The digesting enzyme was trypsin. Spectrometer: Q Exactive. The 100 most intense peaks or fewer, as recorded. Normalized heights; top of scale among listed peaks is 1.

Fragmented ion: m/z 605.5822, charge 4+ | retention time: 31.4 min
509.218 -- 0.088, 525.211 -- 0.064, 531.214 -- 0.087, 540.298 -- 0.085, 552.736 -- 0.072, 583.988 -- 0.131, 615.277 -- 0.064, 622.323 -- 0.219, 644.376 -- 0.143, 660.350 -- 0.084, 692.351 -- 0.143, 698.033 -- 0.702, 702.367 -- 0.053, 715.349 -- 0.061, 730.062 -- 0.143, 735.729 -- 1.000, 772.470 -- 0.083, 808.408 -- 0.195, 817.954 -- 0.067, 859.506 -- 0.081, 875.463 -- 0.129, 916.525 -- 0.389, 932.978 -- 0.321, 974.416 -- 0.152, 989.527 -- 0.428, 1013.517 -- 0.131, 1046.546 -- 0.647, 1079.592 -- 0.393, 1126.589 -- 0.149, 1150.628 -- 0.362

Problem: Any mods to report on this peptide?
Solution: No, none.

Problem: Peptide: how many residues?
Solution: A total of 21 residues.

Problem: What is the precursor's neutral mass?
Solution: Result 2418.300 Da; calc: (m/z − 1.00728) × 4.

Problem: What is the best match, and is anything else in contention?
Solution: TIINLDDRTQVAYGSKNEIIR
Probability: 0.99

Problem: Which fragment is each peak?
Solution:
- y9++, 540.298
- y15+++, 583.988
- y16+++, 622.323
- y5, 644.376
- y18+++, 698.033
- y19+++, 735.729
- y6, 772.470
- y14++, 817.954
- y7, 859.506
- y15++, 875.463
- y8, 916.525
- y16++, 932.978
- y17++, 989.527
- y18++, 1046.546
- y9, 1079.592
- y10, 1150.628